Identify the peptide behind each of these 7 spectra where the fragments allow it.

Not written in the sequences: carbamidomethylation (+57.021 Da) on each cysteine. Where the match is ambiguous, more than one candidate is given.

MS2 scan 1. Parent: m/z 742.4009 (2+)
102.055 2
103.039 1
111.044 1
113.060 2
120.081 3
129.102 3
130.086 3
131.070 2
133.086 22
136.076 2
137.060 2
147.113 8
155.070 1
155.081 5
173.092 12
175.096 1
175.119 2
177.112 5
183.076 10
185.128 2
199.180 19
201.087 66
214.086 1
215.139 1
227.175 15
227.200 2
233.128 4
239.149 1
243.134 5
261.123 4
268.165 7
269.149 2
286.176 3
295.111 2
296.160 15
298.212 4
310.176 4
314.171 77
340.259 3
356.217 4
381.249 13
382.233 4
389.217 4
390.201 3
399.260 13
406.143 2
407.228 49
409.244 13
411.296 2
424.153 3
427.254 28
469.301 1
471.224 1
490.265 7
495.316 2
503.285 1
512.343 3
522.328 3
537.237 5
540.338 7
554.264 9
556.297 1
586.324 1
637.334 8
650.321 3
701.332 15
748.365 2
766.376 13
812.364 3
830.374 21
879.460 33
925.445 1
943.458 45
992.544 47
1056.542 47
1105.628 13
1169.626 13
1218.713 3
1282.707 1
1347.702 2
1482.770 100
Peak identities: {"147.113": "y1 +K", "310.176": "y2 +Y", "407.228": "y3 +P", "554.264": "y4 +M[Oxidation]", "701.332": "y5 +F", "830.374": "y6 +E", "943.458": "y7 +L", "1056.542": "y8 +I", "1169.626": "y9 +I", "1282.707": "y10 +L", "201.087": "b2 +EA", "314.171": "b3 +L", "427.254": "b4 +I", "540.338": "b5 +I", "129.102": "y1-H2O", "130.086": "y1-NH3", "389.217": "y3-H2O", "390.201": "y3-NH3", "490.265": "y4-CH4SO", "537.237": "y4-NH3", "637.334": "y5-CH4SO", "766.376": "y6-CH4SO", "812.364": "y6-H2O", "879.460": "y7-CH4SO", "925.445": "y7-H2O", "992.544": "y8-CH4SO", "1105.628": "y9-CH4SO", "1218.713": "y10-CH4SO", "183.076": "b2-H2O", "296.160": "b3-H2O", "409.244": "b4-H2O", "522.328": "b5-H2O", "102.055": "a1", "173.092": "a2", "286.176": "a3", "399.260": "a4", "512.343": "a5", "185.128": "int. AL", "199.180": "int. LI-CO", "215.139": "int. LE-CO", "227.175": "int. LI", "233.128": "int. PY-CO", "243.134": "int. LE", "261.123": "int. PY", "295.111": "int. FM[Oxidation]", "298.212": "int. ALI", "340.259": "int. LII", "356.217": "int. ILE", "406.143": "int. EFM[Oxidation]-H2O", "411.296": "int. ALII", "424.153": "int. EFM[Oxidation]", "469.301": "int. IILE", "503.285": "int. ILEF", "120.081": "F immonium", "136.076": "Y immonium"}
Call: EALIILEFM[Oxidation]PYK selected as M+1
P(correct): 0.99

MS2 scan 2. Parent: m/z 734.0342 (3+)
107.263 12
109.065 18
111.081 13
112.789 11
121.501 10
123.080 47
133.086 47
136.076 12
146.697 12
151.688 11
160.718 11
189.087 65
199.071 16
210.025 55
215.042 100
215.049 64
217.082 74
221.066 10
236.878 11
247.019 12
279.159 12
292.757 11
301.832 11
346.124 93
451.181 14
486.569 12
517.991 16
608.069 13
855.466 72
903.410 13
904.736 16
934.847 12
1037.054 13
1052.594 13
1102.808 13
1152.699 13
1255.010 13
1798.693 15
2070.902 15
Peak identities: {"855.466": "y9", "217.082": "b2 +SE", "346.124": "b3 +E", "199.071": "b2-H2O", "189.087": "a2"}
Call: SEEIFAAAQHLM[Oxidation]PGGVSSPVR selected as M+1
P(correct): 0.60

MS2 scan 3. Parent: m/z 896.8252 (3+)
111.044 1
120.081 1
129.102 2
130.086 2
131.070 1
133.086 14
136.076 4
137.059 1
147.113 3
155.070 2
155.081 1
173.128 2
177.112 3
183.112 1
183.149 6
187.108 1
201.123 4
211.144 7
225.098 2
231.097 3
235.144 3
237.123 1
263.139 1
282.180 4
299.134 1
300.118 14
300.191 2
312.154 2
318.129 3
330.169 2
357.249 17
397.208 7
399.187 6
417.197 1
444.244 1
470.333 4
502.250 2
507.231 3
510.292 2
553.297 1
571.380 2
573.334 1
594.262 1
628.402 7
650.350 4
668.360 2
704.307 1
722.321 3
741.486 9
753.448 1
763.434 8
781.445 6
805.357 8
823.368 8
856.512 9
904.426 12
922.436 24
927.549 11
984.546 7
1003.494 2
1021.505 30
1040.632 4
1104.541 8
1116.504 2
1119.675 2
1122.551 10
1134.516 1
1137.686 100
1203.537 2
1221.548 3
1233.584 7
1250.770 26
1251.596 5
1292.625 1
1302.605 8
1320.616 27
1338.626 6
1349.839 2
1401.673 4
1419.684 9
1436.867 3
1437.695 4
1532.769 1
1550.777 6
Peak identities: {"147.113": "y1 +K", "357.249": "y3 +PL", "470.333": "y4 +L", "571.380": "y5 +T", "628.402": "y6 +G", "741.486": "y7 +L", "856.512": "y8 +D", "927.549": "y9 +A", "1040.632": "y10 +L", "1137.686": "y11 +P", "1250.770": "y12 +L", "1349.839": "y13 +V", "1436.867": "y14 +S", "225.098": "b2 +SH", "507.231": "b6", "594.262": "b7 +S", "722.321": "b8 +Q", "823.368": "b9 +T", "922.436": "b10 +V", "1021.505": "b11 +V", "1122.551": "b12 +T", "1251.596": "b13 +E", "1338.626": "b14 +S", "1437.695": "b15 +V", "1550.777": "b16 +L", "129.102": "y1-H2O", "130.086": "y1-NH3", "1119.675": "y11-H2O", "704.307": "b8-H2O", "805.357": "b9-H2O", "904.426": "b10-H2O", "1003.494": "b11-H2O", "502.250": "b11-H2O^2", "1104.541": "b12-H2O", "1233.584": "b13-H2O", "1320.616": "b14-H2O", "1419.684": "b15-H2O", "1532.769": "b16-H2O", "155.081": "int. GP", "173.128": "int. TV-CO", "183.112": "int. TV-H2O", "183.149": "int. LP-CO", "187.108": "int. SV", "201.123": "int. TV", "211.144": "int. LP", "231.097": "int. TE", "282.180": "int. PLA", "300.118": "int. TES-H2O", "300.191": "int. TVV", "318.129": "int. TES", "397.208": "int. PLAD", "417.197": "int. VTES", "510.292": "int. PLADL"}
Call: SHGGPASQTVVTESVLPLADLGTLPLK selected as M+1
P(correct): 0.99

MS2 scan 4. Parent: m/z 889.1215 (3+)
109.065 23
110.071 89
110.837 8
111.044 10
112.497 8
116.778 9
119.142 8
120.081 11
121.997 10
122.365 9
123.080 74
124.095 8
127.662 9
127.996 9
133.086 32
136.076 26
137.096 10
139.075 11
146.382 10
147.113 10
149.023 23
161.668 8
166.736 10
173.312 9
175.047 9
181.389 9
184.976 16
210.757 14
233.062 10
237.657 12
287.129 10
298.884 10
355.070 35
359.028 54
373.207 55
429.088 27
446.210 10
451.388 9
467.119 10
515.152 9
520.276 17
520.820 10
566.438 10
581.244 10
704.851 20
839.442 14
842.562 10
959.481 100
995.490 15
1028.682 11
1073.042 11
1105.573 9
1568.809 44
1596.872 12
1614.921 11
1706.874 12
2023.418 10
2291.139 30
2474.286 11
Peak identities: {"147.113": "y1 +K", "373.207": "y3 +PE", "520.276": "y4 +F", "959.481": "y9", "1568.809": "b13", "1073.042": "b19^2", "110.071": "H immonium", "120.081": "F immonium", "136.076": "Y immonium"}
Call: IYRVYPSGEVQYLHPADGVFPEK selected as M+1
P(correct): 0.60

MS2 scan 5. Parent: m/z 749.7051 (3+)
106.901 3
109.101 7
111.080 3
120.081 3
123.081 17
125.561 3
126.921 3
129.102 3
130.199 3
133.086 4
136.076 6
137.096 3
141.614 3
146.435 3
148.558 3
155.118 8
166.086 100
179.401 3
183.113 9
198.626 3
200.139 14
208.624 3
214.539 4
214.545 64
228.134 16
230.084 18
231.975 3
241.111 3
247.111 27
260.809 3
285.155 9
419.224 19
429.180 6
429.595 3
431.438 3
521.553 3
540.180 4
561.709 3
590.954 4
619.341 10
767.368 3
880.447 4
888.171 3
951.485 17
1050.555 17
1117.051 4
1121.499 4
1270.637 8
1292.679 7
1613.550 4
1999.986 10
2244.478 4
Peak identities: {"419.224": "y4", "619.341": "y6 +TV", "1292.679": "y12", "1999.986": "y19", "247.111": "b2 +VM[Oxidation]", "129.102": "y1-H2O", "183.113": "b2-CH4SO", "120.081": "F immonium"}
Call: VM[Oxidation]PMAEAAHQGDIFITVTGNK selected as M+1
P(correct): 0.60

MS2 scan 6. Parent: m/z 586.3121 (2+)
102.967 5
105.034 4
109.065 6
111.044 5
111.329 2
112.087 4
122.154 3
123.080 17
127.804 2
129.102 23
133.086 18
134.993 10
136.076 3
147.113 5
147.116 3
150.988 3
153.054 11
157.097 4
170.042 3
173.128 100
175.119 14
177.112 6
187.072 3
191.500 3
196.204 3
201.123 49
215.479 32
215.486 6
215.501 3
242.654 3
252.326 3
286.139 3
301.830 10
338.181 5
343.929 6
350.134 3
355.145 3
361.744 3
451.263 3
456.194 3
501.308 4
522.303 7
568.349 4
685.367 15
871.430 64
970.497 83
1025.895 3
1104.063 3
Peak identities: {"175.119": "y1 +R", "338.181": "y2 +Y", "451.263": "y3 +I", "522.303": "y4 +A", "685.367": "y5 +Y", "871.430": "y7 +GE", "970.497": "y8 +V", "201.123": "b2 +TV", "173.128": "a2", "129.102": "int. VG-CO", "157.097": "int. VG", "187.072": "int. GE", "286.139": "int. VGE", "350.134": "int. GEY", "112.087": "R-NH3 immonium", "136.076": "Y immonium"}
Call: TVVGEYAIYR selected as M+1
P(correct): 0.99

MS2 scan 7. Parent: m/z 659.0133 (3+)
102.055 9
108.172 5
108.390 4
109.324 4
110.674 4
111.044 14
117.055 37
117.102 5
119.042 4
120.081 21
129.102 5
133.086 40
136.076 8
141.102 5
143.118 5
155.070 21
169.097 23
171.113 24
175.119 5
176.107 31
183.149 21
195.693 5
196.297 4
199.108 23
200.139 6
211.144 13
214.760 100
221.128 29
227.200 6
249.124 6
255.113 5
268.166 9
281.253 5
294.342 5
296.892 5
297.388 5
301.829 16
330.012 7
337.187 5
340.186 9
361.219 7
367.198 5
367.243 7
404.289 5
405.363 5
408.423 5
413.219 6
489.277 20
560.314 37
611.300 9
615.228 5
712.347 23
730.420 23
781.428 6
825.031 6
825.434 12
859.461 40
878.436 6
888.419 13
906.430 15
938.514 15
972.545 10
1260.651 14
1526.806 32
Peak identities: {"175.119": "y1 +R", "611.300": "y5", "712.347": "y6 +T", "825.434": "y7 +L", "413.219": "y7^2", "938.514": "y8 +I", "1526.806": "y14", "249.124": "b2 +FT", "221.128": "a2", "120.081": "F immonium", "136.076": "Y immonium"}
Call: FTPTPAVSYAILTHNQGR selected as M+2
P(correct): 0.90

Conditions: organism=Synechocystis sp. PCC 6803. The study combined ribosome profiling and deep proteomics to identify nested genes in the cyanobacterium Synechocystis sp. PCC 6803. FLAG-tagged proteins, including nested-gene products and their host-gene products, with sfGFP-FLAG as control, were expressed from a rhamnose-inducible plasmid and subjected to anti-FLAG co-immunoprecipitation in triplicate. Digestion of the proteins employed trypsin. The measurements were made on Q Exactive HF. These are deconvoluted peaks, so an ion of higher charge, the precursor included, can appear at its 1+ m/z.